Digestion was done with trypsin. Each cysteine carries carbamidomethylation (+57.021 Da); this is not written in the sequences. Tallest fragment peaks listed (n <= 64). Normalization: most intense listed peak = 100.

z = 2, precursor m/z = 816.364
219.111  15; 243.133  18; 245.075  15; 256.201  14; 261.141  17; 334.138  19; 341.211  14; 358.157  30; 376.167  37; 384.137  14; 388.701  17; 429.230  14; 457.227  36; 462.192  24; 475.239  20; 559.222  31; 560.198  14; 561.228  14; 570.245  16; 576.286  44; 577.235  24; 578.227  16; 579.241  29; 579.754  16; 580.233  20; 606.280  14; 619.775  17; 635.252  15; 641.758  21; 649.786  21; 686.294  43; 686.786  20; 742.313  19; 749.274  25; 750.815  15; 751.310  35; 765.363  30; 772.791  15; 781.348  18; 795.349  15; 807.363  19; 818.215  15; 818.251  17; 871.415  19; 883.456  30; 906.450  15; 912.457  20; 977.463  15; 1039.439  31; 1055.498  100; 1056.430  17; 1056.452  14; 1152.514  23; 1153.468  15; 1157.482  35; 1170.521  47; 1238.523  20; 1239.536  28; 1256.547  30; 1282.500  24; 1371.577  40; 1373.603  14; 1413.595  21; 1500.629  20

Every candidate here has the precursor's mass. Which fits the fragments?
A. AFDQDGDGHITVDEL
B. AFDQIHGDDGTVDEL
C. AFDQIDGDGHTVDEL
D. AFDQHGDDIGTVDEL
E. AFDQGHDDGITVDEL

Which one? A, AFDQDGDGHITVDEL. Matched b and y fragment ions: 22 for A, 18 for B, 18 for C, 18 for D and 18 for E.

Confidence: 0.99
What each peak is: y10 at 1055.50 | y11 at 1170.52 | y5 at 576.29 | b13(2+) at 686.29 | b13 at 1371.58 | y3 at 376.17 | y4-H2O at 457.23 | b11 at 1157.48 | b5-H2O at 559.22 | b12 at 1256.55 | y3-H2O at 358.16 | y8 at 883.46 | b11(2+) at 579.24 | b12-NH3 at 1239.54 | b7 at 749.27 | b4 at 462.19 | b5 at 577.24 | y11-H2O at 1152.51 | y12(2+) at 649.79 | y13 at 1413.60 | y4 at 475.24 | b14 at 1500.63 | b12-H2O at 1238.52 | b14-NH3(2+) at 742.31 | b3 at 334.14 | parent-H2O(2+) at 807.36 | y2-H2O at 243.13 | b10 at 1056.43 | b12-H2O(2+) at 619.78 | y2 at 261.14 | b11-H2O(2+) at 570.25 | b2 at 219.11 | internal-DE at 245.08 | b14(2+) at 750.82 | b5-NH3 at 560.20 | internal-ITVD at 429.23